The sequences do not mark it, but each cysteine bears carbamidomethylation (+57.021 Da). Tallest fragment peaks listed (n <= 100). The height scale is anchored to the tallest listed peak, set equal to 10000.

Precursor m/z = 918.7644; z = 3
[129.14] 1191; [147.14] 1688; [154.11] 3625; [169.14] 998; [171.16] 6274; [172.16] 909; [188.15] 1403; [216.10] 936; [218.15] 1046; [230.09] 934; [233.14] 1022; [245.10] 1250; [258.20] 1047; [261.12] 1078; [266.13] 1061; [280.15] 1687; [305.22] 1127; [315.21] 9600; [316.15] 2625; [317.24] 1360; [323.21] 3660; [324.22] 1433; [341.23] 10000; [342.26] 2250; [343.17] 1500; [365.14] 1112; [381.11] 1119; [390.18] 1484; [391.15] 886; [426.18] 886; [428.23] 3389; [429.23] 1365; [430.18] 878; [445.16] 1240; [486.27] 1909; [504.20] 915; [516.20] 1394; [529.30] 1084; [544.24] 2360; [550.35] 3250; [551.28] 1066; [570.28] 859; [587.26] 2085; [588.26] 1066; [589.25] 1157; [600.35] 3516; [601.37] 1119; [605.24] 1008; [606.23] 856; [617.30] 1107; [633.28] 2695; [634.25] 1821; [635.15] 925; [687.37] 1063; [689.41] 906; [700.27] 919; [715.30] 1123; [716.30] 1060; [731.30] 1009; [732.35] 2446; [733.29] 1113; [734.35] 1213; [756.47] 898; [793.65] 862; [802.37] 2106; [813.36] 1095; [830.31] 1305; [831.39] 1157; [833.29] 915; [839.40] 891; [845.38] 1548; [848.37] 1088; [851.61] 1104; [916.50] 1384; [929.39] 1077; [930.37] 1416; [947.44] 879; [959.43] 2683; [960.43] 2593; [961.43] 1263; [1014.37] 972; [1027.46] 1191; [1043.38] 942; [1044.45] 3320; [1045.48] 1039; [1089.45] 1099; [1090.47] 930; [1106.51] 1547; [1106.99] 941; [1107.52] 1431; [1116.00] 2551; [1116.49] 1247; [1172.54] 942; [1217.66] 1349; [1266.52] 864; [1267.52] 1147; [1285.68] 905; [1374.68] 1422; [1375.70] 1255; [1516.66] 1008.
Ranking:
* NTPYENEVLDEAICFGTNCVLPAK (high, 98%)
Bond coverage: 11 of 23
Taxon: Trichodesmium erythraeum
Stretches of unproven order: N1-T2, P3-E5, N6-V8, L9-I13, G16-N18, C19-V20
Ion assignments: 147.14 = y1 | 218.15 = y2 | 315.21 = y3 | 428.23 = y4 | 687.37 = y6 | 959.43 = y9 | 1106.51 = y10 | 1266.52 = y11 | 216.10 = b2 | 605.24 = b5 | 947.44 = b8 | 1089.45 = y10-NH3 | 830.31 = b7-H2O | 929.39 = b8-H2O | 930.37 = b8-NH3 | 1043.38 = b9-NH3 | 188.15 = a2 | 848.37 = b7 or y15(2+) | 429.23 = y4 M+1 | 1090.47 = y10-NH3 M+1

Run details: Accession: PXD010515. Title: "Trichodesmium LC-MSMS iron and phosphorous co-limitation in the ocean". The sample derives from Trichodesmium erythraeum IMS101. The sample: strain: IMS101. The digesting enzyme was trypsin. Mass spectrometer: Orbitrap Fusion. Low-resolution MS/MS; allow 0.5 m/z on fragment masses.